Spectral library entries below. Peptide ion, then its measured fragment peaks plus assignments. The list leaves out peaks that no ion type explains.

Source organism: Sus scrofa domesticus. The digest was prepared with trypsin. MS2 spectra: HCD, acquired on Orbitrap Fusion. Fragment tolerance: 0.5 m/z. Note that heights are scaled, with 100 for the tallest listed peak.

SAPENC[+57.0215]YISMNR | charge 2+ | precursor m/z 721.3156
131.0 (38%) a(2)
136.0 (10%) Imm-Y
159.1 (13%) b(2)
175.1 (17%) y(1)
272.2 (11%) y(2)-NH3
289.2 (10%) y(2)
420.2 (16%) y(3)
490.2 (13%) y(4)-NH3
507.3 (85%) y(4)
508.3 (20%) y(4) isotope
620.3 (66%) y(5)
621.3 (16%) y(5) isotope
642.5 (78%) y(10) 2+
783.4 (64%) y(6)
784.4 (23%) y(6) isotope
943.4 (47%) y(7)
944.4 (26%) y(7) isotope
1040.4 (13%) y(8)-NH3
1057.5 (100%) y(8)
1058.4 (62%) y(8) isotope
1168.5 (9%) y(9)-H2O
1169.5 (11%) y(9)-NH3
1186.5 (50%) y(9)
1187.5 (31%) y(9) isotope
1283.6 (16%) y(10)
1284.6 (16%) y(10) isotope
Match probability: 99%

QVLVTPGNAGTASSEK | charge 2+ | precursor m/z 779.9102
129.0 (27%) y(1)-H2O
147.1 (14%) y(1)
200.1 (52%) a(2)
210.1 (20%) b(2)-H2O
228.1 (50%) b(2)
323.2 (17%) b(3)-H2O
324.1 (30%) b(3)-NH3
341.2 (62%) b(3)
422.3 (13%) b(4)-H2O
521.3 (10%) y(5)
523.3 (10%) b(5)-H2O
524.4 (12%) b(5)-NH3
622.4 (9%) y(6)
679.3 (14%) y(7)
750.4 (12%) y(8)
771.1 (28%) precursor-H2O 2+
921.4 (17%) y(10)
1018.4 (100%) y(11)
1019.4 (64%) y(11) isotope
1119.6 (53%) y(12)
1120.5 (29%) y(12) isotope
1218.6 (20%) y(13)
1219.7 (10%) y(13) isotope
1331.8 (10%) y(14)
Match probability: 99%

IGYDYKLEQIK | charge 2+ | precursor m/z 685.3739
129.1 (64%) y(1)-H2O
136.1 (100%) Imm-Y
147.1 (42%) y(1)
171.1 (20%) b(2)
260.1 (16%) y(2)
370.3 (9%) y(3)-H2O
388.2 (12%) y(3)
449.2 (15%) b(4)
517.4 (19%) y(4)
600.6 (22%) y(9) 2+
629.1 (56%) y(10) 2+
630.4 (41%) y(5)
631.3 (9%) y(5) isotope
758.5 (22%) y(6)
921.6 (30%) y(7)
922.5 (17%) y(7) isotope
1036.6 (31%) y(8)
1037.7 (16%) y(8) isotope
1110.5 (14%) b(9)
1111.6 (8%) b(9) isotope
1256.7 (17%) y(10)
Match probability: 99%

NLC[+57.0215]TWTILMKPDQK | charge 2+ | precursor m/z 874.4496
159.0 (16%) Imm-W
200.1 (75%) a(2)
228.2 (28%) b(2)
275.2 (28%) y(2)
371.3 (11%) b(3)-NH3
388.3 (39%) b(3)
487.4 (100%) y(4)
488.5 (17%) y(4) isotope
537.3 (11%) y(9) 2+
615.5 (38%) y(5)
616.6 (16%) y(5) isotope
746.6 (25%) y(6)
747.7 (11%) y(6) isotope
859.8 (41%) y(7)
860.8 (13%) y(7) isotope
972.9 (28%) y(8)
1073.9 (29%) y(9)
1075.0 (14%) y(9) isotope
1260.0 (28%) y(10)
1260.9 (12%) y(10) isotope
1361.1 (17%) y(11)
1362.0 (10%) y(11) isotope
Match probability: 99%